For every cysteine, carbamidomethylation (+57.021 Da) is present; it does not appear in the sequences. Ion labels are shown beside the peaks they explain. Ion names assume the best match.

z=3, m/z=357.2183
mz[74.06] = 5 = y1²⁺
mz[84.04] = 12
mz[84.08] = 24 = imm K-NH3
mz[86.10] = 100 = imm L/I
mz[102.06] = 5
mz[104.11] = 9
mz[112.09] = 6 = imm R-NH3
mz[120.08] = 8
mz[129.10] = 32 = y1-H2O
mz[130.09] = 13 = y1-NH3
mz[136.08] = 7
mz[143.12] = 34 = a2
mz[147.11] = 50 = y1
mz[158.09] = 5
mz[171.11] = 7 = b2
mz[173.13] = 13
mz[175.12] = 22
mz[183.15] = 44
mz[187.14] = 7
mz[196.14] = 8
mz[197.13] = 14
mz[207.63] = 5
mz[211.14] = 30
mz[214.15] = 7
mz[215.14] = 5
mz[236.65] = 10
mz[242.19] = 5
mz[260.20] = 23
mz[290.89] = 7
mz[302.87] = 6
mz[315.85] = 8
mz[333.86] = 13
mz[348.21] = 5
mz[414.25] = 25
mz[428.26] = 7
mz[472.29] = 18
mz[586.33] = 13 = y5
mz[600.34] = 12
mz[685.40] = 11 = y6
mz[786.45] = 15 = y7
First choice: AVITVQ[Deamidated]RPGK - 95%
Modified residues: deamidation on Q6
Chemical formula: C47H84N14O14
Theoretical neutral mass: 1068.6291 Da
Error: +3.7 ppm
Intensity explained: 48%
Protein's organism: Mus musculus
Measured neutral mass: 1068.633 Da
Residues whose order the peaks leave open: A1-V2, Q6-G9

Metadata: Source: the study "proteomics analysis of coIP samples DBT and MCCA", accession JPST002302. The sample was sourced from Mus musculus. Recorded for this sample: treatment: IgG control pull-down. Proteins were digested with trypsin. Instrument and fragmentation method: Q Exactive, HCD.